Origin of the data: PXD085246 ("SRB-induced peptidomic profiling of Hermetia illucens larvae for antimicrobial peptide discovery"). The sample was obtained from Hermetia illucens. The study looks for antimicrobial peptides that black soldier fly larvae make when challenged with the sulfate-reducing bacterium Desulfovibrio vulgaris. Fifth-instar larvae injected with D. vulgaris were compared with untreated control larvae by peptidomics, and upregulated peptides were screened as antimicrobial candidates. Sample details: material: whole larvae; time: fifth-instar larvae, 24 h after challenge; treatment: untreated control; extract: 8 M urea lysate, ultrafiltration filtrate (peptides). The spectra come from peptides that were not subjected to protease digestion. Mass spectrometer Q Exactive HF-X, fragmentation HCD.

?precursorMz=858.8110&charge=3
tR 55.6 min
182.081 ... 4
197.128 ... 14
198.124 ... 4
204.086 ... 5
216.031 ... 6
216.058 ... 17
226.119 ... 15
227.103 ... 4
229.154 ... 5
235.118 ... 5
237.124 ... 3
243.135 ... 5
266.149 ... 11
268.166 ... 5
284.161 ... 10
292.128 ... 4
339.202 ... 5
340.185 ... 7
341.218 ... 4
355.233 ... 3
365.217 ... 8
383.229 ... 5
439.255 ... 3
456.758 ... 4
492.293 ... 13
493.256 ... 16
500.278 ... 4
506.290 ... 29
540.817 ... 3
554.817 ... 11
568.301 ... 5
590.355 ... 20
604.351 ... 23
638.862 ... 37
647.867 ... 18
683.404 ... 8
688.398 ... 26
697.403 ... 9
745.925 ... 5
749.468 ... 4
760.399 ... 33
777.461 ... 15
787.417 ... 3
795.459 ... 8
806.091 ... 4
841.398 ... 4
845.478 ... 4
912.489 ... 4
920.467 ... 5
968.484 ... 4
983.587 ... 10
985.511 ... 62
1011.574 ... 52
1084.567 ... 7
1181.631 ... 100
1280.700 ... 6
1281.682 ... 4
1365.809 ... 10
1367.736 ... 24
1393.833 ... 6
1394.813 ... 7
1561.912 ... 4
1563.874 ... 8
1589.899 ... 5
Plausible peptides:
1. VPVDRPIPHPVSVPVPQPYPVER 99%
Modifications: none
Theoretical neutral mass: 2573.4118 Da
Mass error: -0.3 ppm
Backbone bonds with an ion: 11 of 22
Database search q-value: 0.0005
Organism: Hermetia illucens
Precursor neutral mass: 2573.411 Da
Assigned peaks: 197.128 is b2, 198.124 is internal-PQ-CO, 226.119 is internal-PQ, 235.118 is internal-PH, 266.149 is internal-PVS-H2O, 284.161 is internal-PVS, 383.229 is internal-PVSV, 493.256 is y8 2+, 500.278 is y4, 506.290 is b9 2+, 554.817 is b10 2+, 604.351 is b11 2+, 638.862 is b12-H2O 2+, 647.867 is b12 2+, 688.398 is b13-H2O 2+, 697.403 is b13 2+, 745.925 is b14 2+, 749.468 is a7, 760.399 is y6, 777.461 is b7, 795.459 is b15 2+, 968.484 is y8-NH3, 985.511 is y8, 1011.574 is b9, 1181.631 is y10, 1280.700 is y11, 1367.736 is y12